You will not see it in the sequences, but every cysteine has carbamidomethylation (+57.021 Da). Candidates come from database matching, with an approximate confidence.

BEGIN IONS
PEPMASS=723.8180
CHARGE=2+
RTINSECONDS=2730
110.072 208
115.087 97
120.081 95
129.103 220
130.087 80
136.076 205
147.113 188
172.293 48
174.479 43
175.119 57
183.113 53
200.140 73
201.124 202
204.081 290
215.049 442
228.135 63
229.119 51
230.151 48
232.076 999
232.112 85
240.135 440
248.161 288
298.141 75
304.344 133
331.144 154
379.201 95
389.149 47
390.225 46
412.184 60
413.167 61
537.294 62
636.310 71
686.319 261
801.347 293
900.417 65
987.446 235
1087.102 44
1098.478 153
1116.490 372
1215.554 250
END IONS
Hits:
#1 ACVESVDSGYMTK - 99%
Formula: C59H95N15O23S2
Precursor error: +3.3 ppm
Explained intensity: 67%
Bonds covered: 9 of 12
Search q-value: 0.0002
Observed mass: 1445.621 Da
Explained peaks: {"y(1)-18": 129.10, "y(1)-17": 130.09, "imm Y": 136.08, "y(1)": 147.11, "int(VE-28)": 201.12, "a(2)": 204.08, "int(VE)": 229.12, "y(2)-18": 230.15, "b(2)": 232.08, "y(2)": 248.16, "b(3)": 331.14, "y(3)": 379.20, "int(CVE)": 389.15, "y(6)": 686.32, "y(7)": 801.35, "y(8)": 900.42, "y(9)": 987.45, "y(10)-18": 1098.48, "y(10)": 1116.49, "y(11)": 1215.55}

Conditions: Digestion enzyme: trypsin. The instrument was Q Exactive.